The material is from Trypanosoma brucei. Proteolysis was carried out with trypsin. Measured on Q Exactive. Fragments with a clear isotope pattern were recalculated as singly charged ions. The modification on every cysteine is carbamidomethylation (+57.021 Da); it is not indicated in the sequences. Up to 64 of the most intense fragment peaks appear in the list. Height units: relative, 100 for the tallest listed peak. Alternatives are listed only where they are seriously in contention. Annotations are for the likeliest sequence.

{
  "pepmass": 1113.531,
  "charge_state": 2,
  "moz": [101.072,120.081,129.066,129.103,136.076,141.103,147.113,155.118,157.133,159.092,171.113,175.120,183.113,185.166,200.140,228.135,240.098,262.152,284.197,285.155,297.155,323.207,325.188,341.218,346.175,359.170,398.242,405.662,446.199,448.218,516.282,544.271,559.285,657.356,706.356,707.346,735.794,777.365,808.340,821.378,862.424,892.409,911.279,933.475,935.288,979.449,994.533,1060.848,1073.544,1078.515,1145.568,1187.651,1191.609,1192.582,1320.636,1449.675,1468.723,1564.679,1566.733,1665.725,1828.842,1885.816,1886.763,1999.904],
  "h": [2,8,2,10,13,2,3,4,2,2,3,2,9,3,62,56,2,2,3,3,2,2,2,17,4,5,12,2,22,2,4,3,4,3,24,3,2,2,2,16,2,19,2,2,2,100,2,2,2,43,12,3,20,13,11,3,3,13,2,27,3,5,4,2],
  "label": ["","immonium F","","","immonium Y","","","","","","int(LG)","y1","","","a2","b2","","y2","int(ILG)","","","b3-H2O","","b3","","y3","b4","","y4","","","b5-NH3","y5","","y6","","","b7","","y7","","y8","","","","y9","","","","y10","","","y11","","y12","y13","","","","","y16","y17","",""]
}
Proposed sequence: NILGYTDEELVSADFISD[-18.0106]SR
Reliability: 85%
Matched intensity: 74% | Bond coverage: 16 of 19 | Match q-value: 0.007 | Observed mass: 2225.047 Da